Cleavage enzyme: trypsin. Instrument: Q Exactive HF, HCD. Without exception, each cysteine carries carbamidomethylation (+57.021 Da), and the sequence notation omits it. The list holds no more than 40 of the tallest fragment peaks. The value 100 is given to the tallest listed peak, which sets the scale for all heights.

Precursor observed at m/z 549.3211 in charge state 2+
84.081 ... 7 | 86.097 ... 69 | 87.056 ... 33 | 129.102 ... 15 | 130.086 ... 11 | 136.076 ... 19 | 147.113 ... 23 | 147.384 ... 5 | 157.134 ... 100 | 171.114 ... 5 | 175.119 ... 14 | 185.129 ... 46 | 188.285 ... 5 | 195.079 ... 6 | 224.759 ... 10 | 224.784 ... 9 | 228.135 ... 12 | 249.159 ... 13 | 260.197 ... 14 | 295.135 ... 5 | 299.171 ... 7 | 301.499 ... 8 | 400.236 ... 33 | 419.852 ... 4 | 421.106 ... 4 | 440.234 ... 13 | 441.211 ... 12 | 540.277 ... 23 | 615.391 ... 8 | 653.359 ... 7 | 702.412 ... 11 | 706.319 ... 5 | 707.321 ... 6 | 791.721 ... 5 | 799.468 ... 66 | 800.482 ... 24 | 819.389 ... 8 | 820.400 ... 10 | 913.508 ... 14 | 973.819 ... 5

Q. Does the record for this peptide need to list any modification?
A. Negative.

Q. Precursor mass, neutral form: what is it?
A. Evaluating 2 × (m/z − 1.00728) gives 1096.628 Da.

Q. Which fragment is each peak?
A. 147.113: y1, 260.197: y2, 702.412: y6, 799.468: y7, 400.236: y7²⁺, 913.508: y8, 185.129: b2, 299.171: b3, 129.102: y1-H2O, 130.086: y1-NH3, 157.134: a2, 228.135: internal-LN, 441.211: internal-PSQQ, 540.277: internal-PSQQV, 653.359: internal-PSQQVI, 84.081: imm(K-NH3), 86.097: imm(L/I), 87.056: imm(N)

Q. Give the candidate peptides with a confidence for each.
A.
1. ALNPSQQVIK, probability 99%

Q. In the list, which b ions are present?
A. b2 and b3.

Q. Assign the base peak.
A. What appears at m/z 157.134 is a2, namely the first 2 residues (AL), charge 1+, minus CO.